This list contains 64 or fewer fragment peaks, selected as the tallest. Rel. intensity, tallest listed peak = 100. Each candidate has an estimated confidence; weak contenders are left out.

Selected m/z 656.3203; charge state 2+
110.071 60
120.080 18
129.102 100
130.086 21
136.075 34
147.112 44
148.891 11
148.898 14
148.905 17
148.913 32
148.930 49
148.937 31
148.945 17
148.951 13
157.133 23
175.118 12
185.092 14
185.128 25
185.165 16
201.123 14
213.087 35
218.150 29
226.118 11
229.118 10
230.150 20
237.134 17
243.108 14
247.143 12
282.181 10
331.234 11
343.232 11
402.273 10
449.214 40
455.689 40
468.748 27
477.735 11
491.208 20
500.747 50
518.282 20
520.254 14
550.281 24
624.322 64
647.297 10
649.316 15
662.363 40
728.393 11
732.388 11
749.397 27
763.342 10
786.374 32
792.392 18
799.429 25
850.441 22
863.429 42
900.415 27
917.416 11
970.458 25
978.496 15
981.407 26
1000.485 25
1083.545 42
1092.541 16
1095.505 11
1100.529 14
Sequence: (+26)-ADVHANEM(ox)ALAK 0.85; else anything else 0.15
Modified residues: an acetaldehyde adduct on the N-terminus and oxidation on M8
Monoisotopic mass: 1310.6289 Da
Share of listed intensity explained: 52%
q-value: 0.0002
Neutral mass: 1310.626 Da
Order taken from the database: A1-D2, N6-E7
Ions assigned: 129.102 y1-H2O; 624.322 precursor-CH4SO^2+; 110.071 imm H; 500.747 y9^2+; 147.112 y1; 863.429 y8; 449.214 b4; 455.689 b8^2+; 213.087 b2; 218.150 y2; 468.748 y9-CH4SO^2+; 981.407 b9; 799.429 y8-CH4SO; 1000.485 y9; 550.281 y10^2+; 130.086 y1-NH3; 518.282 y10-CH4SO^2+; 491.208 b9^2+; 792.392 y7; 185.092 a2; 201.123 y2-NH3; 520.254 b5; 331.234 y3; 917.416 b9-CH4SO; 728.393 y7-CH4SO; 763.342 b7; 402.273 y4

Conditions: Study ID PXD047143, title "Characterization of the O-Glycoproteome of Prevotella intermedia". The sample was obtained from Prevotella intermedia ATCC 25611 = DSM 20706. The sample: strain: ATCC 25611. The proteins were cleaved with trypsin. The instrument in this experiment was Orbitrap Fusion Lumos.